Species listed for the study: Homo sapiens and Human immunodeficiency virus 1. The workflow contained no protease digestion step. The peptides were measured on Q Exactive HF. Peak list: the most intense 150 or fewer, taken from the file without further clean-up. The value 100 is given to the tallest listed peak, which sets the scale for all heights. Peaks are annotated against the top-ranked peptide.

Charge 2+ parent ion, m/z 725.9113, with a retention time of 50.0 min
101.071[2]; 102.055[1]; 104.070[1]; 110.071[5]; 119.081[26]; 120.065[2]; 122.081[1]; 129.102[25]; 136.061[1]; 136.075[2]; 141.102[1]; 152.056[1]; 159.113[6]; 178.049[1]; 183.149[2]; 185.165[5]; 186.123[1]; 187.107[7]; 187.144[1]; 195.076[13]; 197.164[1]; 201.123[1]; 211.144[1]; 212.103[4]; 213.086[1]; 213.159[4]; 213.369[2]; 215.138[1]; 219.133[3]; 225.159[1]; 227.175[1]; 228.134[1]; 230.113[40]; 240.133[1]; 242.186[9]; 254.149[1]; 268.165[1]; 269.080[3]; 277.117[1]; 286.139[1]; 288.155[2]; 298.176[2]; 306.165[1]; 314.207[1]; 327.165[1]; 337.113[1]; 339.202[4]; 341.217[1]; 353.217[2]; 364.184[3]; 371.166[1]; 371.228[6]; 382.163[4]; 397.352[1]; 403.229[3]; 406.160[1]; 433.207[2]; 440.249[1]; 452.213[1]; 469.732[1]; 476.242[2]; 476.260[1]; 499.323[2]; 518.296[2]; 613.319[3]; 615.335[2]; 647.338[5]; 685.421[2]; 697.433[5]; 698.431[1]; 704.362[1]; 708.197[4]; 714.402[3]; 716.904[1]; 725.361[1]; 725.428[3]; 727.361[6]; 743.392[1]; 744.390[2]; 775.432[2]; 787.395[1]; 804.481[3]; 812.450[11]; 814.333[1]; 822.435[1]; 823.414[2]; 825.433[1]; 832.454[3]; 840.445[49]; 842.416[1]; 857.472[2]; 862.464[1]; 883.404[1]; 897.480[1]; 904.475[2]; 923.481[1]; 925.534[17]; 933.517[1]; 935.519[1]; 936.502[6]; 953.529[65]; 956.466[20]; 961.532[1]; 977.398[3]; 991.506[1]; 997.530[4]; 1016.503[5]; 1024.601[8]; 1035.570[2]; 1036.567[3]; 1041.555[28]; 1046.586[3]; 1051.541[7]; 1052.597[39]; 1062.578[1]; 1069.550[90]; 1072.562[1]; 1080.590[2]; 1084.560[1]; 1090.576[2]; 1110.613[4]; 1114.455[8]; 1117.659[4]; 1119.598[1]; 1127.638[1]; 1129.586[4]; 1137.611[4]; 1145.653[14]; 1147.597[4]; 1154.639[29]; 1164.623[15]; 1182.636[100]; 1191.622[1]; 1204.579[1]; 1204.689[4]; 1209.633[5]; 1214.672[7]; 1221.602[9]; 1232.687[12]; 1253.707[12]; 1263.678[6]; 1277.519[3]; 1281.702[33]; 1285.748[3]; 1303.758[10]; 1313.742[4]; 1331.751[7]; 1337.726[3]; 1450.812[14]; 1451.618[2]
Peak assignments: y1-18 at 102.055, y1 at 120.065, y2-18 at 201.123, y2 at 219.133, b2-17 at 225.159, b2 at 242.186, y3-18 at 288.155, y3 at 306.165, b3-18 at 353.217, b3 at 371.228, b4 at 518.296, b5 at 647.338, b6 at 704.362, p-18^2 at 716.904, y8 at 804.481, b7 at 832.454, b9 at 1046.586, y10-18 at 1062.578, y10 at 1080.590, a10 at 1117.659, b10-18 at 1127.638, b10 at 1145.653, y11-18 at 1191.622, a11 at 1204.689, y11 at 1209.633, b11-18 at 1214.672, b11 at 1232.687, a12 at 1303.758, b12-18 at 1313.742, b12 at 1331.751, y12 at 1337.726, p at 1450.812
Putative IDs:
* LKEFEGKTLVSVT (confidence 90%)
Modified residues: none
Formula: C66H111N15O21
Precursor mass error: +0.1 ppm
Matched intensity: 14%
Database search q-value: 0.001
Measured neutral mass: 1449.808 Da
Residues whose order the peaks leave open: T8-L9